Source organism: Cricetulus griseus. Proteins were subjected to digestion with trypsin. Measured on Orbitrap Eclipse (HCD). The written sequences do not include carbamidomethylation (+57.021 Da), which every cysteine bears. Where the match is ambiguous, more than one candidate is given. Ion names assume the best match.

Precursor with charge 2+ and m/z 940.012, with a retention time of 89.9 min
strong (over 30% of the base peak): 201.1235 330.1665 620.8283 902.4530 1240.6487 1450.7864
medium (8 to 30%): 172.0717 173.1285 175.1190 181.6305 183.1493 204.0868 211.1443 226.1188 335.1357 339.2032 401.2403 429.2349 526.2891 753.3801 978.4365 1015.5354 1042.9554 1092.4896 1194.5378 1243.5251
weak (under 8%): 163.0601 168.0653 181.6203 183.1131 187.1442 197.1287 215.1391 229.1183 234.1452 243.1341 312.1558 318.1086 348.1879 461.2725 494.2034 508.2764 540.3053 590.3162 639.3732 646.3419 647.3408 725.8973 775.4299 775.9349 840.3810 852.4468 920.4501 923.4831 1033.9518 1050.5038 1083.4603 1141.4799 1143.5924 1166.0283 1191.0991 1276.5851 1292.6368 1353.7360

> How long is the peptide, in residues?
A total of 17 residues.

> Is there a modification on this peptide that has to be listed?
None to report.

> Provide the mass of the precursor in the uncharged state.
In daltons, 1878.009, from (m/z − 1.00728) × 2.

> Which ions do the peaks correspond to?
y1 +R	175.1190
y8	902.4530
y9 +L	1015.5354
y9++	508.2764
y10 +Q	1143.5924
y11 +P	1240.6487
y11++	620.8283
y12 +I	1353.7360
y13 +P	1450.7864
y13++	725.8973
y14++ +V	775.4299
b2 +TV	201.1235
b3 +E	330.1665
b4 +V	429.2349
b5 +P	526.2891
b6 +I	639.3732
b2-H2O	183.1131
b3-H2O	312.1558
a2	173.1285
a4	401.2403
PI-CO internal	183.1493
VP internal	197.1287
PI internal	211.1443
PQ internal	226.1188
VE internal	229.1183
IPQ internal	339.2032
y14++ M+1	775.9349

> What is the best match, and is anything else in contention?
#1 TVEVPIPQLPASMNNLR (secure)

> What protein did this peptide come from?
Transmembrane protein with metallophosphoesterase domain (Tmppe, G3H2P2), residues 192 to 208.

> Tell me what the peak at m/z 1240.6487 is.
The signal at m/z 1240.6487 corresponds to y11, namely the last 11 residues (PQLPASMNNLR), charge 1+.